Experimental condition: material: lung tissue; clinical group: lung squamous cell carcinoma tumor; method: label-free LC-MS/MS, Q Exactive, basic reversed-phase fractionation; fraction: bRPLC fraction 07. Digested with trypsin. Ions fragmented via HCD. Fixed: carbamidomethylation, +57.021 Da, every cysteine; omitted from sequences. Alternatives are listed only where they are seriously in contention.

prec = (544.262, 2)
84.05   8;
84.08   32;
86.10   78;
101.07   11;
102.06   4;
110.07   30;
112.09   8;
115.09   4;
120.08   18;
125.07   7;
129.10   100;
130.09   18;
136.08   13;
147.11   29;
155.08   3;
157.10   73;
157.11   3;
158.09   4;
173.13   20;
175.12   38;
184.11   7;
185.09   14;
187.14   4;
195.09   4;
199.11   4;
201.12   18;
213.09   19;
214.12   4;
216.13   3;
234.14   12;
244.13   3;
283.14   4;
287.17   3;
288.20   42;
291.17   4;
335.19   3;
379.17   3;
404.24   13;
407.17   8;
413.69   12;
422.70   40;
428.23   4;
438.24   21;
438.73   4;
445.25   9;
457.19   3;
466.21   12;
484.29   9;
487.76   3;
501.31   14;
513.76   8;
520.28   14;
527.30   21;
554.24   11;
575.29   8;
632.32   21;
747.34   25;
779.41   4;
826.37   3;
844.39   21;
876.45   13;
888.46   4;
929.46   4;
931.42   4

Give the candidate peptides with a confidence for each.
(carb)-LSPDGHFGSK
Match confidence: firm

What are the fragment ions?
[(84.08, "K-NH3 immonium"), (86.10, "L/I immonium"), (110.07, "H immonium"), (120.08, "F immonium"), (129.10, "a1"), (130.09, "y1-NH3"), (147.11, "y1"), (157.10, "b1"), (185.09, "internal SP"), (195.09, "internal GH"), (213.09, "internal PD"), (216.13, "a2"), (234.14, "y2"), (244.13, "b2"), (291.17, "y3"), (407.17, "internal PDGH"), (413.69, "y8-H2O^2"), (422.70, "y8^2"), (438.24, "y4"), (457.19, "internal DGHF"), (466.21, "y9^2"), (554.24, "internal PDGHF"), (575.29, "y5"), (632.32, "y6"), (747.34, "y7"), (844.39, "y8")]

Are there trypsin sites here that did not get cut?
Zero missed sites.

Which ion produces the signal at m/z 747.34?
For m/z 747.34, the assignment is y7: the last 7 residues (DGHFGSK), charge 1+.

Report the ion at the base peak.
m/z 129.10: a1, the first residue (L), charge 1+, minus CO.